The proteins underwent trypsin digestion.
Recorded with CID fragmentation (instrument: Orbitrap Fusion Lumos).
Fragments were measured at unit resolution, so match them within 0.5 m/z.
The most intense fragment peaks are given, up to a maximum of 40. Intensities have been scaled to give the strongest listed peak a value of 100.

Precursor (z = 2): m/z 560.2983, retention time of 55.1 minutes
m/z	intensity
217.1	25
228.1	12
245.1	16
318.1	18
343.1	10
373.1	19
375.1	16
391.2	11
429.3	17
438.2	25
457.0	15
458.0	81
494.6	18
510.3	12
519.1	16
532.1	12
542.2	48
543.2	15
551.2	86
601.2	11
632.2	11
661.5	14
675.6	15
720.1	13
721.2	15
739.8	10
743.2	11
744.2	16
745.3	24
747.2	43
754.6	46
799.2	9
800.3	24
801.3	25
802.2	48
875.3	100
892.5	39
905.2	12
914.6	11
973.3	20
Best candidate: MLQDIQIMK
Confidence: 99%
Modified residues: none; Molecular formula: C48H86N12O14S2; Theoretical neutral mass: 1118.5828 Da; Precursor error: -0.7 ppm; Intensity explained: 41%; Bond coverage: 7 of 8; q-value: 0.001; Precursor neutral mass: 1118.582 Da
Explained peaks:
- a2, 217.1
- b2, 245.1
- b3 or y3-H2O, 373.1
- y3, 391.2
- y7++, 438.2
- y8++, 494.6
- y4, 519.1
- parent-H2O++, 551.2
- b5, 601.2
- y5, 632.2
- y6, 747.2
- y7, 875.3
- b8, 973.3